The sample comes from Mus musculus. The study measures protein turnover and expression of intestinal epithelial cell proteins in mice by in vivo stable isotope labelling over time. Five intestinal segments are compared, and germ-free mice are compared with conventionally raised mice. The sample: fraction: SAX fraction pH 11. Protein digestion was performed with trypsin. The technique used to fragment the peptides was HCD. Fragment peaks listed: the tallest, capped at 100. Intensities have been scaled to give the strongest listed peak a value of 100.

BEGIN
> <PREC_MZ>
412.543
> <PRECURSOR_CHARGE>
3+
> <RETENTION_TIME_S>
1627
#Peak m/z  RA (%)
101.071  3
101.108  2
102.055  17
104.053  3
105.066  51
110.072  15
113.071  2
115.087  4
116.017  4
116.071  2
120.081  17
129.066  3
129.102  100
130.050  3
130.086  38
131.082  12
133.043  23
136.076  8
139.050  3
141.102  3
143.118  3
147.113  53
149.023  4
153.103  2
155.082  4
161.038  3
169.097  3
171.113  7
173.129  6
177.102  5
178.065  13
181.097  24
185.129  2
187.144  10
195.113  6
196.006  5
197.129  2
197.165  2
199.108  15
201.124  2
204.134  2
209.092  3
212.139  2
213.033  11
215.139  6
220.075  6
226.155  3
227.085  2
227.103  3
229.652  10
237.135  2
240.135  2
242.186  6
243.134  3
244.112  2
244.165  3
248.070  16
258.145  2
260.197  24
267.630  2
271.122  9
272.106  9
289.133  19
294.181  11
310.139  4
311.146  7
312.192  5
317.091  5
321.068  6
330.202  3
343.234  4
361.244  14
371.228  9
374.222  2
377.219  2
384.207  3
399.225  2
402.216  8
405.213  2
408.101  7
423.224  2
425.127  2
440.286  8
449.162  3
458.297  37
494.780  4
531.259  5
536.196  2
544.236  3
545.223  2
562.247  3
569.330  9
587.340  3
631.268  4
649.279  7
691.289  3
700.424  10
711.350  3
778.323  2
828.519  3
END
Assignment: SC(cam)C(cam)KLEPTLK - 99%
Modifications: carbamidomethylation on C2 and carbamidomethylation on C3 | Elemental formula: C51H90N14O17S2 | Monoisotopic mass: 1234.6050 Da | Share of listed intensity explained: 54% | Bond coverage: 8 of 9 | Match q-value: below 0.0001 | Taxon: Mus musculus
Explained peaks:
- y1 +K, 147.113
- y2 +L, 260.197
- y3 +T, 361.244
- y4 +P, 458.297
- y4++, 229.652
- y5 +E, 587.340
- y6 +L, 700.424
- y7 +K, 828.519
- y8++ +C(cam), 494.780
- b2 +SC(cam), 248.070
- b3 +C(cam), 408.101
- b4 +K, 536.196
- b5 +L, 649.279
- b6 +E, 778.323
- y1-H2O, 129.102
- y1-NH3, 130.086
- y2-H2O, 242.186
- y3-H2O, 343.234
- y4-H2O, 440.286
- y5-H2O, 569.330
- b5-H2O, 631.268
- a2, 220.075
- internal-PTL-H2O, 294.181
- internal-PTL, 312.192
- internal-KLE, 371.228
- internal-C(cam)KL, 402.216
- internal-C(cam)C(cam)K, 449.162
- internal-C(cam)KLE, 531.259
- internal-C(cam)C(cam)KL, 562.247
- Imm-K, 101.108
- Imm-E, 102.055
- Imm-C(cam), 133.043